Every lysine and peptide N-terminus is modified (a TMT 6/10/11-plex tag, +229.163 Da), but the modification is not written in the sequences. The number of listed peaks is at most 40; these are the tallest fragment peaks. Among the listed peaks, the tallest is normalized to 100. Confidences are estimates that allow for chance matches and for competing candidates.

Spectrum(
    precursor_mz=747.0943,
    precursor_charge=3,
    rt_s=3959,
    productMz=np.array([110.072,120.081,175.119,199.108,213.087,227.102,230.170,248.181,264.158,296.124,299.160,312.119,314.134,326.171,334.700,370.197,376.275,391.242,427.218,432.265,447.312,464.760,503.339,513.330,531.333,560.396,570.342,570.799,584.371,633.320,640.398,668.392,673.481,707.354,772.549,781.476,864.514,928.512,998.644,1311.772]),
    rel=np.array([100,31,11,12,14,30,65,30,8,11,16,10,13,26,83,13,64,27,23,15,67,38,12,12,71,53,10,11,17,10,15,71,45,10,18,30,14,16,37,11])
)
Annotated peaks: imm H (110.072); b4++ (334.700); b4+ (668.392); b3+ (531.333); y2+ (447.312); tag ion (230.170); y1+ (376.275); y3+ (560.396); y4+ (673.481); b6++ (464.760); y7+ (998.644); internal PE (227.102); b5+ (781.476); b5++ (391.242); internal PEV (326.171); internal TPEV (427.218); y5+ (772.549); b6+ (928.512); a4+ (640.398); b2+ (432.265); b6-CH4SO+ (864.514); internal PD (213.087); internal PDT (314.134); internal TP (199.108); a3+ (503.339); internal PDT-H2O (296.124); b8++ (570.799); y10+ (1311.772)
Ranked matches:
  TTVHIM[Oxidation]PDTPEVLLAK (high)
Theoretical neutral mass: 2238.2699 Da | Precursor error: -4.0 ppm | Intensity explained: 85% | Protein: Nebulin (NEB, F6U1P4) | Location: 2728-2743 | Neutral mass: 2238.261 Da | Order not fixed by the main ion series: T1-T2, P7-D8, P10-E11

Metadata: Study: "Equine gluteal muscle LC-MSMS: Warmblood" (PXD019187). Taxonomy: Equus caballus. Conditions of this sample: strain: Warmblood; material: gluteus medius muscle; mixed groups: myofibrillar myopathy and control horses in one TMT10 set; extract: RIPA buffer protein extract, tryptic peptides. The digest was prepared with trypsin. Acquisition was done on Q Exactive HF.